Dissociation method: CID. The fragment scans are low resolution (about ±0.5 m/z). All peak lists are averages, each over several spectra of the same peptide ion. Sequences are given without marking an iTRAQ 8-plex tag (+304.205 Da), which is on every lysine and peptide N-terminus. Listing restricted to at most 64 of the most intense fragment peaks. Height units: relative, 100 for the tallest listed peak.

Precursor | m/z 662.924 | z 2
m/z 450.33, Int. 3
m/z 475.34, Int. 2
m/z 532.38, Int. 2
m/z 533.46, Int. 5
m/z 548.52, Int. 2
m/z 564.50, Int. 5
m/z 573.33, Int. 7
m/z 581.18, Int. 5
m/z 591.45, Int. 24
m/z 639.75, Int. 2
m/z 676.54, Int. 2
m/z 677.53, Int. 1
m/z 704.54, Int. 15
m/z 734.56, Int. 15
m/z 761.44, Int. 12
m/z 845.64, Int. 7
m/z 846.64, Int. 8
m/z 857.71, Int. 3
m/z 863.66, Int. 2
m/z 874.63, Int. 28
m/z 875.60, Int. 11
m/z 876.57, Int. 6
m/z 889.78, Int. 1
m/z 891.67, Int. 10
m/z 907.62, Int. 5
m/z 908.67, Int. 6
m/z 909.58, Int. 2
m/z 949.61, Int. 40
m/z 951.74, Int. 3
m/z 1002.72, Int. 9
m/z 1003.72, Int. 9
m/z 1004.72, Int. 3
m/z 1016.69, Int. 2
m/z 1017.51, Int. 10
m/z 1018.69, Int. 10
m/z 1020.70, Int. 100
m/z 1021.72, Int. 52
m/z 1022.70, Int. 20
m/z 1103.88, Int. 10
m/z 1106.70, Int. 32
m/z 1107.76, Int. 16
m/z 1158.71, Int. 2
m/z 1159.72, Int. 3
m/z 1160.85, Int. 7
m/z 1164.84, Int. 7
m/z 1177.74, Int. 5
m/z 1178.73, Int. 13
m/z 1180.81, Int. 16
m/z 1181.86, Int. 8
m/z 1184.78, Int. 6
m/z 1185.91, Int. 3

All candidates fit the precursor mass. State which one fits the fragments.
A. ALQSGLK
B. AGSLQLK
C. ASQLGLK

C.

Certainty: strong
Fragment assignments: 564.50 y2; 573.33 b3-H2O; 591.45 b3; 676.54 a4; 704.54 b4; 734.56 y4; 761.44 b5; 845.64 y5-NH3; 846.64 a6; 857.71 b6-NH3; 874.63 b6; 875.60 b6+i; 949.61 y6